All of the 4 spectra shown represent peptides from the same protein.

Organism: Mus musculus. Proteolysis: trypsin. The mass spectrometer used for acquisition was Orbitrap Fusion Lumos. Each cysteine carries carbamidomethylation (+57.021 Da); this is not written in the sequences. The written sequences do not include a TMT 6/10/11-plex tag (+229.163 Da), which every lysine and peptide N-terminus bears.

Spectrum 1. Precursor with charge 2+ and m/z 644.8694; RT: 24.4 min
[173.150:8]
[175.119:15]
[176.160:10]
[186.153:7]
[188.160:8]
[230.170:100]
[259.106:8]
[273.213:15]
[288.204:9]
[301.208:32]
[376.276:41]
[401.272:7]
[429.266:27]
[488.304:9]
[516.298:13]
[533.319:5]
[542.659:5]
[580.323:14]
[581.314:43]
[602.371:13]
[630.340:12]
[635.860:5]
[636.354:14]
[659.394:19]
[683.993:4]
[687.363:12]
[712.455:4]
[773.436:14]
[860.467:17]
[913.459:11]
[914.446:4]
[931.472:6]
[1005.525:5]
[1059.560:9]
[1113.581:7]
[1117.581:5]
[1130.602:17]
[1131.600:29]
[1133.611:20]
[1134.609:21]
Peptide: AQSNGPEK (confident)
Marked peaks:
[173.150:8] = unassigned
[175.119:15] = unassigned
[176.160:10] = unassigned
[186.153:7] = unassigned
[188.160:8] = unassigned
[230.170:100] = cleaved tag
[259.106:8] = int SNG
[273.213:15] = a1
[288.204:9] = unassigned
[301.208:32] = b1
[376.276:41] = y1
[401.272:7] = a2
[429.266:27] = b2
[488.304:9] = a3
[516.298:13] = b3
[533.319:5] = unassigned
[542.659:5] = unassigned
[580.323:14] = unassigned
[581.314:43] = unassigned
[602.371:13] = y3
[630.340:12] = b4
[635.860:5] = parent-H2O²⁺
[636.354:14] = parent-NH3²⁺
[659.394:19] = y4
[683.993:4] = unassigned
[687.363:12] = b5
[712.455:4] = unassigned
[773.436:14] = y5
[860.467:17] = y6
[913.459:11] = b7
[914.446:4] = unassigned
[931.472:6] = unassigned
[1005.525:5] = unassigned
[1059.560:9] = unassigned
[1113.581:7] = unassigned
[1117.581:5] = unassigned
[1130.602:17] = unassigned
[1131.600:29] = unassigned
[1133.611:20] = unassigned
[1134.609:21] = unassigned

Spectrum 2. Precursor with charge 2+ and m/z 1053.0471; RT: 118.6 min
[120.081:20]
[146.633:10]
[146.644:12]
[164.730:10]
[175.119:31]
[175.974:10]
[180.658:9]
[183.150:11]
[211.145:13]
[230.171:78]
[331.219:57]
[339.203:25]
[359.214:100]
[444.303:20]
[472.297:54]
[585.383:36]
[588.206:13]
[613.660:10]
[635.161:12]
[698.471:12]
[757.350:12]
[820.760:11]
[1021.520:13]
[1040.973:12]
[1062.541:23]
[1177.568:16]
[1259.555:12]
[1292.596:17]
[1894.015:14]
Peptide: EIILDDDECPLQIFR (confident)
Marked peaks:
[120.081:20] = Imm-F
[146.633:10] = unassigned
[146.644:12] = unassigned
[164.730:10] = unassigned
[175.119:31] = y1
[175.974:10] = unassigned
[180.658:9] = unassigned
[183.150:11] = int PL-CO
[211.145:13] = int PL
[230.171:78] = cleaved tag
[331.219:57] = a1
[339.203:25] = int PLQ
[359.214:100] = b1
[444.303:20] = a2
[472.297:54] = b2
[585.383:36] = b3
[588.206:13] = unassigned
[613.660:10] = unassigned
[635.161:12] = unassigned
[698.471:12] = b4
[757.350:12] = unassigned
[820.760:11] = unassigned
[1021.520:13] = unassigned
[1040.973:12] = unassigned
[1062.541:23] = y8
[1177.568:16] = y9
[1259.555:12] = unassigned
[1292.596:17] = y10
[1894.015:14] = unassigned

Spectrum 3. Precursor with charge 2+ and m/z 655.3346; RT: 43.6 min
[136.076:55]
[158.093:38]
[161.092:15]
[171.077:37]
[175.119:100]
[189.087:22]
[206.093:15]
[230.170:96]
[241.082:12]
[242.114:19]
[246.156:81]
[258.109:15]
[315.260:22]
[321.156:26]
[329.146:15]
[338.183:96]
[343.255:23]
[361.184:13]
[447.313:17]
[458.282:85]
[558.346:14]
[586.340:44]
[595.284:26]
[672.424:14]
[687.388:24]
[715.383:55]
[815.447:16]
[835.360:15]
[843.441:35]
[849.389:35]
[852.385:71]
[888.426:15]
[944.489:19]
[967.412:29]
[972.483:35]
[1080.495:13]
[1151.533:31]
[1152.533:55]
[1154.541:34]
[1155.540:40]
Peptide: LDQEQEYR (confident)
Marked peaks:
[136.076:55] = Imm-Y
[158.093:38] = y1-NH3
[161.092:15] = unassigned
[171.077:37] = unassigned
[175.119:100] = y1
[189.087:22] = unassigned
[206.093:15] = unassigned
[230.170:96] = cleaved tag
[241.082:12] = unassigned
[242.114:19] = unassigned
[246.156:81] = unassigned
[258.109:15] = int QE
[315.260:22] = a1
[321.156:26] = y2-NH3
[329.146:15] = unassigned
[338.183:96] = y2
[343.255:23] = b1
[361.184:13] = unassigned
[447.313:17] = unassigned
[458.282:85] = b2
[558.346:14] = a3
[586.340:44] = b3
[595.284:26] = y4
[672.424:14] = unassigned
[687.388:24] = a4
[715.383:55] = b4
[815.447:16] = a5
[835.360:15] = y6-NH3
[843.441:35] = b5
[849.389:35] = unassigned
[852.385:71] = y6
[888.426:15] = unassigned
[944.489:19] = a6
[967.412:29] = y7
[972.483:35] = b6
[1080.495:13] = unassigned
[1151.533:31] = unassigned
[1152.533:55] = unassigned
[1154.541:34] = unassigned
[1155.540:40] = unassigned

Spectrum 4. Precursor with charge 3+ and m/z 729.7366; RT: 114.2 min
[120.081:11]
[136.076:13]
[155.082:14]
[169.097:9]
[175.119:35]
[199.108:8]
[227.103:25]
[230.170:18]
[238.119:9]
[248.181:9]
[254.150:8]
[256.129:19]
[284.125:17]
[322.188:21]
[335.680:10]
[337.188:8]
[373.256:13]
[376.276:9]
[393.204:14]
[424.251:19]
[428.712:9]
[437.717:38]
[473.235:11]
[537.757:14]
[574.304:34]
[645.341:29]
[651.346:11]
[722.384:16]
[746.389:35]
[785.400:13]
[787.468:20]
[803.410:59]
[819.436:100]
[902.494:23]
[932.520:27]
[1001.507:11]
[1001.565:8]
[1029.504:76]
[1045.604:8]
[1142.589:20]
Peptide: TQDATGPELILPASIEFR (confident)
Marked peaks:
[120.081:11] = Imm-F
[136.076:13] = unassigned
[155.082:14] = int GP
[169.097:9] = int PA
[175.119:35] = y1
[199.108:8] = int PE-CO
[227.103:25] = int PE
[230.170:18] = cleaved tag
[238.119:9] = int TGP-H2O
[248.181:9] = unassigned
[254.150:8] = unassigned
[256.129:19] = int TGP
[284.125:17] = int GPE
[322.188:21] = y2
[335.680:10] = unassigned
[337.188:8] = unassigned
[373.256:13] = unassigned
[376.276:9] = unassigned
[393.204:14] = unassigned
[424.251:19] = unassigned
[428.712:9] = unassigned
[437.717:38] = unassigned
[473.235:11] = unassigned
[537.757:14] = unassigned
[574.304:34] = b3
[645.341:29] = b4
[651.346:11] = y5
[722.384:16] = y6
[746.389:35] = b5
[785.400:13] = b6-H2O
[787.468:20] = unassigned
[803.410:59] = b6
[819.436:100] = y7
[902.494:23] = unassigned
[932.520:27] = y8
[1001.507:11] = a8
[1001.565:8] = unassigned
[1029.504:76] = b8
[1045.604:8] = y9
[1142.589:20] = b9
Likely interfering peptide: GHYTEGAELVDSVLDVVR [z=3] - y3 373.256, b2 424.251, y7 787.468, y8 902.494, y9 1001.565

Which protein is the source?
Afadin (Afdn, Q9QZQ1).